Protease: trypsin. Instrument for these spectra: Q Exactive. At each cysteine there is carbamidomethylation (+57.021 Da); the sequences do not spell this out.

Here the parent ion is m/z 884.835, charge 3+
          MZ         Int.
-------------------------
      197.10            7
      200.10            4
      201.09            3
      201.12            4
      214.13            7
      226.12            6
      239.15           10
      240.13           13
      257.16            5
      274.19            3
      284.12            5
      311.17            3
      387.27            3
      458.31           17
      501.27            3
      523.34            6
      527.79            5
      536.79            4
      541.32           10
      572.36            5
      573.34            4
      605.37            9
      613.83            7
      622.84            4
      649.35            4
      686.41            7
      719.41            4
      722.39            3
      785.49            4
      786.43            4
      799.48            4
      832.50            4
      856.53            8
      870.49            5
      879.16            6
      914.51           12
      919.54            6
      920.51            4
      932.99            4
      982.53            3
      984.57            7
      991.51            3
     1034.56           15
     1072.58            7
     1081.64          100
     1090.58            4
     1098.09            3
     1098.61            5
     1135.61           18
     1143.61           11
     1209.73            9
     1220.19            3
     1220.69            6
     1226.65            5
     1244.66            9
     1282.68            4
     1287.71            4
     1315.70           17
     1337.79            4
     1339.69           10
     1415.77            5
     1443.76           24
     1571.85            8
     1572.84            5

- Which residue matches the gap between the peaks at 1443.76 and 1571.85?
  The step is 128.09; lysine (K) has residue mass 128.09 and matches it.

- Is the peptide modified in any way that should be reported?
  No.

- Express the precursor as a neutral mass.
  Evaluating 3 × (m/z − 1.00728) gives 2651.483 Da.

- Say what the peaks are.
  y10 1081.64
b14 1443.76
y4 458.31
b13 1315.70
b8 914.51
b11 1143.61
y10++ 541.32
y11 1209.73
b12 1244.66
y11++ 605.37
y8 856.53
b15 1571.85
b10 1072.58
b2-NH3 197.10
b12-H2O++ 613.83
b2 214.13
y6 686.41
PQ internal 226.12
precursor-NH3+++ 879.16
y23++ M+1 1220.69
b5 523.34
b12-H2O 1226.65
y2-NH3 257.16
b10-H2O++ 527.79
a14 1415.77
AQ internal 200.10
b13-H2O++ 649.35
b7 799.48
b12++ 622.84
y7 785.49
b15++ 786.43
b10++ 536.79
a13 1287.71
y5 573.34
y12 1337.79
b21++ 1098.09
y2 274.19
b9++ 501.27
y3 387.27
y23++ 1220.19
b14++ 722.39

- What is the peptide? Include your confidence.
  1. GRPLVYLDSAATAQKPQAVIDALVR: secure, 99%

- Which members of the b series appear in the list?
  b2, b5, b7, b8, b9, b10, b11, b12, b13, b14, b15 and b21.